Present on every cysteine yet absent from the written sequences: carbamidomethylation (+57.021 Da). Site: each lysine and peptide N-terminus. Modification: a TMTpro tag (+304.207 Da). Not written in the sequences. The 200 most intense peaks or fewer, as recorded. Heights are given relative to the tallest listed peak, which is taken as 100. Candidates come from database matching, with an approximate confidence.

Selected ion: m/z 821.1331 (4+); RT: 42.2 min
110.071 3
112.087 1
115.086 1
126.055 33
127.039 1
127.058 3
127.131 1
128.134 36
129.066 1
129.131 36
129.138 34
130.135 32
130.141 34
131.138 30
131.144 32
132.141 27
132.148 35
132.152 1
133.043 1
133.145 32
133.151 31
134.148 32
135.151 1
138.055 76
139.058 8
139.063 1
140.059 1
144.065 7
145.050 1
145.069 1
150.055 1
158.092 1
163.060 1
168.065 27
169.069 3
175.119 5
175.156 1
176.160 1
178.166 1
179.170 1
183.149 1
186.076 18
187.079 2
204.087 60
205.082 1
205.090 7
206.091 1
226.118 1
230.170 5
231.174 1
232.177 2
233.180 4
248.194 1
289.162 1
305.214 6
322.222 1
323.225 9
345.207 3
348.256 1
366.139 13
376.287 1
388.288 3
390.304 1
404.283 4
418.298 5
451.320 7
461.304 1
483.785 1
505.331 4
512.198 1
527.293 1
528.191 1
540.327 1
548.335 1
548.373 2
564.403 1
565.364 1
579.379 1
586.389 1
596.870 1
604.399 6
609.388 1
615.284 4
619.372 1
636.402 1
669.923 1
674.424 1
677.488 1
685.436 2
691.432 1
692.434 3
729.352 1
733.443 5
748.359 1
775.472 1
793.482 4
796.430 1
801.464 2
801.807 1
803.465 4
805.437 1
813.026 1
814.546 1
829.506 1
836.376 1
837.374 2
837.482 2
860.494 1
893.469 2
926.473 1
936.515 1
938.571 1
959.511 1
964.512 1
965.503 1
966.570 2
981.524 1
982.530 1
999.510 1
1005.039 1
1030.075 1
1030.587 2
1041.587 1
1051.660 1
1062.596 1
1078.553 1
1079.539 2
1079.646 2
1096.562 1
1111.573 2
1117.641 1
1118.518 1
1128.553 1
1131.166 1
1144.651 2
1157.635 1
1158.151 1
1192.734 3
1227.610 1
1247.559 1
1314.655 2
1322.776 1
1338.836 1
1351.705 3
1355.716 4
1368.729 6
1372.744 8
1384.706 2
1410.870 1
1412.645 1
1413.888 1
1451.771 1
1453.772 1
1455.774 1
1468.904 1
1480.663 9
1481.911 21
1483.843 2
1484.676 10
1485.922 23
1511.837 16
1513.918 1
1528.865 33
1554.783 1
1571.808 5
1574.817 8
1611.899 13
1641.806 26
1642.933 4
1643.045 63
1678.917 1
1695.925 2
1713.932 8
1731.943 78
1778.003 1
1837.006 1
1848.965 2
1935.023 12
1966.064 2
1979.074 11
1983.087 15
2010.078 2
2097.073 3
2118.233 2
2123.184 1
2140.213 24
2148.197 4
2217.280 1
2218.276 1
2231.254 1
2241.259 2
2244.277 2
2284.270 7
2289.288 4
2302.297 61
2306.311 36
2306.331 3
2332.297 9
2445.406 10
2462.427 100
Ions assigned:
ion	m/z
reporter	127.131
reporter	128.134
reporter	129.131
reporter	129.138
reporter	130.135
reporter	130.141
reporter	131.138
reporter	131.144
reporter	132.141
reporter	132.148
reporter	132.152
imm C(cam)	133.043
reporter	133.145
reporter	133.151
reporter	134.148
reporter	135.151
ox HexNAc fragment	138.055
ox HexNAc fragment isotope	139.058
ox HexNAc fragment	144.065
ox HexNAc fragment isotope	145.069
ox HexNAc-2H2O	168.065
ox HexNAc-2H2O isotope	169.069
ox HexNAc-H2O	186.076
ox HexNAc-H2O isotope	187.079
ox HexNAc	204.087
ox HexNAc isotope	205.090
ox HexNAc 2nd isotope	206.091
intact tag	305.214
ox HexHexNAc	366.139
b1	418.298
y1	451.320
b2	505.331
y2	565.364
b3-H2O	586.389
b3	604.399
b4	733.443
b5	893.469
a6	936.515
b6	964.512
y7	1111.573
Y0	1528.865
Y1	1731.943
Y2	1935.023
Y3	2097.073
Matches: {"LSVECANK plus an N-glycan near 1753 Da; its composition is open": 0.90}
Observed mass: 3280.503 Da

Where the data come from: Source organism: Rattus norvegicus. Experimental condition: material: hippocampus; time: aged (70 weeks old at start); tmt mix: ethanol gavage and water gavage rats; fraction: 3. Enzyme: trypsin. Run on Q Exactive HF.